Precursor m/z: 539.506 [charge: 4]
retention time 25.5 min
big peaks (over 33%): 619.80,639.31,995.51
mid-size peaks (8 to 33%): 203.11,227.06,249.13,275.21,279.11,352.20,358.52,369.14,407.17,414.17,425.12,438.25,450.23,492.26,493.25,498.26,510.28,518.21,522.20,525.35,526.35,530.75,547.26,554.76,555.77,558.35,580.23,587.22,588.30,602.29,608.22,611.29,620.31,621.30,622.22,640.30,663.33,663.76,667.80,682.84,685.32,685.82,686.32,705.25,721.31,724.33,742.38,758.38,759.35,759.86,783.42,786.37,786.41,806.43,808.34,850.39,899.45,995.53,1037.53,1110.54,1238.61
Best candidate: HLTGTEFMQDPDEEHLKK - probable, 90%
Chemical formula: C93H143N25O32S
Calculated monoisotopic mass: 2154.0052 Da
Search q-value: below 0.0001
Taxon: Homo sapiens
Cleavage: one end was not made by the enzyme
Matched peaks:
275.21,y2
525.35,y4
995.51,y8
498.26,y8^2+
1110.54,y9
555.77,y9^2+
1238.61,y10
619.80,y10^2+
685.32,y11^2+
352.20,b3
639.31,b6
786.37,b7
547.26,y9-NH3^2+
611.29,y10-NH3^2+
492.26,b5-H2O
621.30,b6-H2O
758.38,a7
279.11,internal-FM
407.17,internal-FMQ
522.20,internal-FMQD
608.22,internal-PDEEH
721.31,internal-PDEEHL
685.82,y11^2+ iso1
686.32,y11^2+ iso2

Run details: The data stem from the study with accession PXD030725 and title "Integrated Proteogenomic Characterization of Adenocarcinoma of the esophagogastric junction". Species: Homo sapiens. Recorded for this sample: material: esophagogastric junction tissue. Digestion enzyme: trypsin. The data come from autoflex.